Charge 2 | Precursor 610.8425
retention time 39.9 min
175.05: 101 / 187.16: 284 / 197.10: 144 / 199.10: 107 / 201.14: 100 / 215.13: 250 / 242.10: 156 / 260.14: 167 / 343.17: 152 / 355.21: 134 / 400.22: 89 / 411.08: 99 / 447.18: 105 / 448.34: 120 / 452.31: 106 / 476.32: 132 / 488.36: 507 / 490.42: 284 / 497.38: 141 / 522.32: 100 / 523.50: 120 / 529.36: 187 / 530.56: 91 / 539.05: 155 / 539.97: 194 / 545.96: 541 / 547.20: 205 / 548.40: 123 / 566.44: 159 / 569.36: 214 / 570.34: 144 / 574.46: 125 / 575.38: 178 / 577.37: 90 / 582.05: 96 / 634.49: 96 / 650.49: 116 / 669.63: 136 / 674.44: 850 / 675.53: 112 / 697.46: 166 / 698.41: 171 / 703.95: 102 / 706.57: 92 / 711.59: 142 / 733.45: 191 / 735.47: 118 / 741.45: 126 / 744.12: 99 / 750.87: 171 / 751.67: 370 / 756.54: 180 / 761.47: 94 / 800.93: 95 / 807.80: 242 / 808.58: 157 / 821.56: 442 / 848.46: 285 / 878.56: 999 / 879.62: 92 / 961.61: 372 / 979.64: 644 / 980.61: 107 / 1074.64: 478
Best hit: AAVTGFWGK(+57.02)VK, 0.70
Measured neutral mass: 1219.670 Da
Peak labels: y4 at 488.36; y5 at 674.44; y6 at 821.56; y7 at 878.56; y8 at 979.64; y8^2 at 490.42; y9^2 at 539.97; y10^2 at 575.38; b3 at 242.10; b4 at 343.17; b5 at 400.22; b7 at 733.45; b10 at 1074.64; b6-H2O at 529.36; y5 M+1 at 675.53; y7 M+1 at 879.62; y8 M+1 at 980.61

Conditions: The biological material was derived from Ovis aries. Recorded for this sample: strain: Ile-de-France; material: granulosa cells from preovulatory follicles; fraction: gel band 3. The digestion used trypsin. Instrument: LTQ Orbitrap Velos. Fragments were measured at unit resolution, so match them within 0.5 m/z.